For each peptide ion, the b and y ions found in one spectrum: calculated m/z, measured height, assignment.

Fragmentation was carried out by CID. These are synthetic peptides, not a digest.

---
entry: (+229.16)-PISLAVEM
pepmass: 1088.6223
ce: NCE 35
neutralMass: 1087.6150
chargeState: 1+
ms2:
  - {mz: 440.307, intensity: 12.00, ion: "b2"}
  - {mz: 527.339, intensity: 18.99, ion: "b3"}
  - {mz: 640.423, intensity: 34.01, ion: "b4"}
  - {mz: 711.460, intensity: 89.99, ion: "b5"}
  - {mz: 810.529, intensity: 87.01, ion: "b6"}
  - {mz: 939.571, intensity: 100.00, ion: "b7"}

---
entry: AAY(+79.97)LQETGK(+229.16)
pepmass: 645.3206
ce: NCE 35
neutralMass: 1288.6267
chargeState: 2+
ms2:
  - {mz: 332.197, intensity: 2.00, ion: "y4²⁺"}
  - {mz: 376.276, intensity: 21.00, ion: "y1"}
  - {mz: 386.111, intensity: 23.00, ion: "b3"}
  - {mz: 433.297, intensity: 41.99, ion: "y2"}
  - {mz: 452.769, intensity: 1.00, ion: "y6²⁺"}
  - {mz: 499.195, intensity: 18.01, ion: "b4"}
  - {mz: 534.345, intensity: 40.99, ion: "y3"}
  - {mz: 574.284, intensity: 9.00, ion: "y7²⁺"}
  - {mz: 609.802, intensity: 7.00, ion: "y8²⁺"}
  - {mz: 627.254, intensity: 100.00, ion: "b5"}
  - {mz: 663.387, intensity: 37.01, ion: "y4"}
  - {mz: 756.296, intensity: 28.00, ion: "b6"}
  - {mz: 791.446, intensity: 23.00, ion: "y5"}
  - {mz: 857.344, intensity: 17.00, ion: "b7"}
  - {mz: 904.530, intensity: 15.00, ion: "y6"}
  - {mz: 914.366, intensity: 5.00, ion: "b8"}

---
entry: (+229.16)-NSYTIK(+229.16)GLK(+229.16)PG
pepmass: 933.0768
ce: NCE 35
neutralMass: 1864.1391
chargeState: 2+
ms2:
  - {mz: 344.213, intensity: 1.00, ion: "b1"}
  - {mz: 431.245, intensity: 1.00, ion: "b2"}
  - {mz: 529.360, intensity: 1.00, ion: "y6²⁺"}
  - {mz: 530.350, intensity: 3.00, ion: "y3"}
  - {mz: 594.308, intensity: 2.00, ion: "b3"}
  - {mz: 636.426, intensity: 1.00, ion: "y8²⁺"}
  - {mz: 643.434, intensity: 1.00, ion: "y4"}
  - {mz: 668.405, intensity: 2.00, ion: "b8²⁺"}
  - {mz: 695.356, intensity: 5.00, ion: "b4"}
  - {mz: 700.456, intensity: 5.00, ion: "y5"}
  - {mz: 717.958, intensity: 1.00, ion: "y9²⁺"}
  - {mz: 761.474, intensity: 3.00, ion: "y10²⁺"}
  - {mz: 808.440, intensity: 2.00, ion: "b5"}
  - {mz: 847.034, intensity: 100.00, ion: "b9²⁺"}
  - {mz: 895.561, intensity: 2.00, ion: "b10²⁺"}
  - {mz: 1057.713, intensity: 5.00, ion: "y6"}
  - {mz: 1165.698, intensity: 5.00, ion: "b6"}
  - {mz: 1170.797, intensity: 1.00, ion: "y7"}
  - {mz: 1222.720, intensity: 2.00, ion: "b7"}
  - {mz: 1271.845, intensity: 3.00, ion: "y8"}
  - {mz: 1335.804, intensity: 6.00, ion: "b8"}
  - {mz: 1434.908, intensity: 1.00, ion: "y9"}
  - {mz: 1521.940, intensity: 1.00, ion: "y10"}

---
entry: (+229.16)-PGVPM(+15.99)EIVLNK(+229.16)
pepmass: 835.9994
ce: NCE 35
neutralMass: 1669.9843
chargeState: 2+
ms2:
  - {mz: 376.276, intensity: 18.01, ion: "y1"}
  - {mz: 384.244, intensity: 35.01, ion: "b2"}
  - {mz: 472.803, intensity: 12.00, ion: "y6²⁺"}
  - {mz: 483.313, intensity: 100.00, ion: "b3"}
  - {mz: 490.319, intensity: 12.00, ion: "y2"}
  - {mz: 580.366, intensity: 2.00, ion: "b4"}
  - {mz: 603.403, intensity: 22.00, ion: "y3"}
  - {mz: 672.892, intensity: 6.00, ion: "y10²⁺"}
  - {mz: 702.471, intensity: 14.00, ion: "y4"}
  - {mz: 727.401, intensity: 2.00, ion: "b5"}
  - {mz: 815.555, intensity: 14.00, ion: "y5"}
  - {mz: 856.444, intensity: 6.00, ion: "b6"}
  - {mz: 944.598, intensity: 6.00, ion: "y6"}
  - {mz: 969.528, intensity: 7.00, ion: "b7"}
  - {mz: 1068.596, intensity: 12.00, ion: "b8"}
  - {mz: 1091.633, intensity: 3.00, ion: "y7"}
  - {mz: 1181.680, intensity: 7.00, ion: "b9"}
  - {mz: 1188.686, intensity: 64.99, ion: "y8"}
  - {mz: 1287.754, intensity: 1.00, ion: "y9"}
  - {mz: 1295.723, intensity: 14.00, ion: "b10"}

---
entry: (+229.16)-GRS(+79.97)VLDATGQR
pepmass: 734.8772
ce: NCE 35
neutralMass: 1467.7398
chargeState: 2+
ms2:
  - {mz: 287.192, intensity: 2.00, ion: "b1"}
  - {mz: 303.178, intensity: 2.00, ion: "y2"}
  - {mz: 360.199, intensity: 5.00, ion: "y3"}
  - {mz: 430.235, intensity: 2.00, ion: "y8²⁺"}
  - {mz: 443.293, intensity: 8.00, ion: "b2"}
  - {mz: 461.247, intensity: 4.00, ion: "y4"}
  - {mz: 504.757, intensity: 1.00, ion: "b7²⁺"}
  - {mz: 513.734, intensity: 1.00, ion: "y9²⁺"}
  - {mz: 532.284, intensity: 100.00, ion: "y5"}
  - {mz: 583.792, intensity: 2.00, ion: "b9²⁺"}
  - {mz: 591.785, intensity: 2.00, ion: "y10²⁺"}
  - {mz: 647.311, intensity: 13.00, ion: "y6"}
  - {mz: 709.360, intensity: 4.00, ion: "b4"}
  - {mz: 760.395, intensity: 6.00, ion: "y7"}
  - {mz: 822.444, intensity: 6.00, ion: "b5"}
  - {mz: 859.463, intensity: 7.00, ion: "y8"}
  - {mz: 937.471, intensity: 68.99, ion: "b6"}
  - {mz: 1008.508, intensity: 3.00, ion: "b7"}
  - {mz: 1026.462, intensity: 4.00, ion: "y9"}
  - {mz: 1109.555, intensity: 2.00, ion: "b8"}
  - {mz: 1166.577, intensity: 1.00, ion: "b9"}
  - {mz: 1294.635, intensity: 5.00, ion: "b10"}